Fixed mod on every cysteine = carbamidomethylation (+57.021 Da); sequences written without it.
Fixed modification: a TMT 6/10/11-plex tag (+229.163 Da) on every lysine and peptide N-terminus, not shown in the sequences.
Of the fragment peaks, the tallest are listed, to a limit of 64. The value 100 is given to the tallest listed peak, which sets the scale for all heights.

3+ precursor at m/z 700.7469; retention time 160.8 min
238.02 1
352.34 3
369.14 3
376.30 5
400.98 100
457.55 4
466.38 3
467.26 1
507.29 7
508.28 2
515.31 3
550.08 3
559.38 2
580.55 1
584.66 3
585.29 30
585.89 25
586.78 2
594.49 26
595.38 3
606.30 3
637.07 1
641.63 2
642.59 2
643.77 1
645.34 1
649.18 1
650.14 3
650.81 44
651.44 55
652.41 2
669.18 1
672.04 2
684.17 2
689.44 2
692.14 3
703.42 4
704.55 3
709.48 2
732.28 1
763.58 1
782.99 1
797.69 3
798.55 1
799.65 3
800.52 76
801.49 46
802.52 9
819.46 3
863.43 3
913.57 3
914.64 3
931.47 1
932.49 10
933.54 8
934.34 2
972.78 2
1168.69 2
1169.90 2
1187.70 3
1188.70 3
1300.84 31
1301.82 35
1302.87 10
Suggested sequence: LQGYQLPSALPPVMK (prob. 99%)
Precursor error: -1.4 ppm; Intensity explained: 67%; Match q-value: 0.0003; Order taken from the database: L1-Q5, S8-A9
Peak labels:
y4++ 352.34
y1 376.30
y5++ 400.98
y6++ 457.55
y2 507.29
y2 iso1 508.28
b7++ 515.31
y9++ or b9-H2O++ 585.29
b9++ 594.49
y3 606.30
y10++ 641.63
b10++ 650.81
y4 703.42
b13++ 797.69
y5 800.52
y5 iso1 801.49
b5 819.46
y6 913.57
b6-H2O 914.64
b6 932.49
y9 1168.69
b9 1187.70
b9 iso1 1188.70
b10 1300.84

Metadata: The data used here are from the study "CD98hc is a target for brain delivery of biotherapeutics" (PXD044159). Source organism: Homo sapiens. The digesting enzyme was trypsin. Spectra were acquired by CID fragmentation; the instrument was Orbitrap Fusion. The fragment scans are low resolution (about ±0.5 m/z).